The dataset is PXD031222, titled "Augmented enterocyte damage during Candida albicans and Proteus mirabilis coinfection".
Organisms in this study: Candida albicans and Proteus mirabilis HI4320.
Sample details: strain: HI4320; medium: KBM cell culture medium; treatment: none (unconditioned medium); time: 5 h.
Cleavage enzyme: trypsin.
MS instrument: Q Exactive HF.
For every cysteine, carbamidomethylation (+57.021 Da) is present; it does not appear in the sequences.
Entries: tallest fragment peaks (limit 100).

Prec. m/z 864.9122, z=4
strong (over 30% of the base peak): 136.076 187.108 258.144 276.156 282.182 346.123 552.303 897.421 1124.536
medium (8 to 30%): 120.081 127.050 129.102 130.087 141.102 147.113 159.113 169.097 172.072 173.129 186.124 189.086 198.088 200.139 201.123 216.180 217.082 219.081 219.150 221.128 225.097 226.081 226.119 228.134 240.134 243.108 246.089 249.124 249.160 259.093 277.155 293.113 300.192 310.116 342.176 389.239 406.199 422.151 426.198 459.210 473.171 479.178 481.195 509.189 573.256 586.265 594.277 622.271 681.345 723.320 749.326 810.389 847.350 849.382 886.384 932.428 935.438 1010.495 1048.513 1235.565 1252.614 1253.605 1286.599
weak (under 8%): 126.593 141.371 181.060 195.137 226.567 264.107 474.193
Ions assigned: y1 at 147.113, y2 at 276.156, y3 at 389.239, y4 at 552.303, y5 at 681.345, y6 at 810.389, y7 at 897.421, y8 at 1010.495, y9 at 1124.536, y10 at 1252.614, b2 at 187.108, b3 at 300.192, b9 at 1048.513, b16^2+ at 932.428, y1-H2O at 129.102, y1-NH3 at 130.087, y2-H2O at 258.144, b2-H2O at 169.097, b3-H2O at 282.182, b8-H2O^2+ at 459.210, a2 at 159.113, int(GN) at 172.072, int(SI-CO) at 173.129, int(SE-CO) at 189.086, int(VQ-CO) at 200.139, int(SI) at 201.123, int(SE) at 217.082, int(TF-CO) at 221.128, int(VQ) at 228.134, int(QN) at 243.108, int(TF) at 249.124, int(IY-CO) at 249.160, int(EE) at 259.093, int(IY) at 277.155, int(EY) at 293.113, int(N(deam)GH) at 310.116, int(NVQ) at 342.176, int(SEE) at 346.123, int(EYI) at 406.199, int(TFDD) at 479.178, int(SEEY) at 509.189, immonium F at 120.081, immonium Y at 136.076
Match: VSIYN(deam)GHYIHTVTFDDAGNVQNISEEYIEK (90%)
Modifications: deamidation on N5 | Calculated mass: 3455.6157 Da | Error: +1.1 ppm | Share of listed intensity explained: 73% | Organism: Proteus mirabilis | Precursor neutral mass: 3455.620 Da | Residues the ladder does not order: V1-S2, Y4-I9, H10-D16, A17-V20